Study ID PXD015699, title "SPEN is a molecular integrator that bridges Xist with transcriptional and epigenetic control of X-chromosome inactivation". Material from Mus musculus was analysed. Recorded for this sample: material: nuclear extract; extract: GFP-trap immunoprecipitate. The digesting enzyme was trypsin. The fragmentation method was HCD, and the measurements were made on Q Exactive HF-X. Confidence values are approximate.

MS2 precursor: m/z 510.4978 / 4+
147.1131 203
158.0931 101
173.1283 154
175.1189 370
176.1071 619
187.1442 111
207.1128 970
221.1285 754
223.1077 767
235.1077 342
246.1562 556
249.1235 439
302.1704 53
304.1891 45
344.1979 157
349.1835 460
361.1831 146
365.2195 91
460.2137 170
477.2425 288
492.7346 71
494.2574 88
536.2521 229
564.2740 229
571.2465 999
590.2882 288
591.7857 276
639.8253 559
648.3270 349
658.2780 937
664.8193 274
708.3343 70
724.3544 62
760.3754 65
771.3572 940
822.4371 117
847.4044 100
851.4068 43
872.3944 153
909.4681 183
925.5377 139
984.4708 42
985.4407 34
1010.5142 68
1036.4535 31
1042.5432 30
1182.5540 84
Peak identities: 175.1189 [y1 +R], 349.1835 [y3 +SS], 477.2425 [y4 +Q], 564.2740 [y5 +S], 760.3754 [b7], 847.4044 [b8 +S], 984.4708 [b9 +H], 492.7346 [b9²⁺], 536.2521 [b10²⁺ +S], 664.8193 [b13²⁺ +LSG], 158.0931 [y1-NH3], 460.2137 [y4-NH3]
Proposed peptides:
#1 FGDRNGLSHSLSGFSQSSR - 0.99
Calculated mass: 2037.9617 Da; Bond coverage: 9 of 18; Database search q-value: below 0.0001; Source protein: NF-kappa-B-activating protein (Nkap, Q9D0F4); Residues: 48-66; Taxon: Mus musculus; Observed mass: 2037.962 Da; Residues the ladder does not order: F1-L7, L11-G13